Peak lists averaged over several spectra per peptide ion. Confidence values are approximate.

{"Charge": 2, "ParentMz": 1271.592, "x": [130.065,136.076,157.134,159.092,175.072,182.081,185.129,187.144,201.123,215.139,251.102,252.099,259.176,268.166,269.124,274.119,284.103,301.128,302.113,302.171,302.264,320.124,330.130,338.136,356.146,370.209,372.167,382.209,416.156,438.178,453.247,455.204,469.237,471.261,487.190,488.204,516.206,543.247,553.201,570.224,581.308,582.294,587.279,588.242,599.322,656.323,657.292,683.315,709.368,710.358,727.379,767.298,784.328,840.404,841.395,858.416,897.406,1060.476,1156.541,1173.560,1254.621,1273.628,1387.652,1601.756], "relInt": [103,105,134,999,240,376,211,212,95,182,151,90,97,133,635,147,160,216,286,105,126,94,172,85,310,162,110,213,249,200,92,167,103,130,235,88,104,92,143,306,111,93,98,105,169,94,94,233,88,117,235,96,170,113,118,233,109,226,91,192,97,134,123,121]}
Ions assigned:
| m/z | ion |
|---|---|
| 182.081 | y1 |
| 356.146 | y3 |
| 469.237 | y4 |
| 185.129 | b2 |
| 370.209 | b4 |
| 471.261 | b5 |
| 599.322 | b6 |
| 727.379 | b7 |
| 858.416 | b8 |
| 1060.476 | b10 |
| 1173.560 | b11 |
| 1387.652 | b13 |
| 1601.756 | b15 |
| 251.102 | y2-H2O |
| 338.136 | y3-H2O |
| 453.247 | b5-H2O |
| 581.308 | b6-H2O |
| 582.294 | b6-NH3 |
| 709.368 | b7-H2O |
| 710.358 | b7-NH3 |
| 840.404 | b8-H2O |
| 841.395 | b8-NH3 |
| 1156.541 | b11-NH3 |
| 1254.621 | b12-H2O |
| 157.134 | a2 |
| 175.072 | internal SS |
| 187.144 | internal TI-CO |
| 201.123 | internal IS |
| 215.139 | internal TI |
| 274.119 | internal DW-CO |
| 301.128 | internal WN |
| 302.113 | internal DW |
| 302.171 | internal TIS |
| 330.130 | internal DVD |
| 372.167 | internal WNA |
| 416.156 | internal DWN |
| 487.190 | internal DWNA |
| 516.206 | internal DVDW |
| 136.076 | imm(Y) |
| 159.092 | imm(W) |
Interpretation: ALGQTQQMSDLVDVDWNATISSY
P(correct): 99%
Theoretical neutral mass: 2541.1693 Da
Species: Escherichia coli
Order taken from the database: A1-L2, G3-Q4, S9-D10, V12-D13, V14-D15, W16-T19

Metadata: This one is from Escherichia coli. Fragmentation | HCD.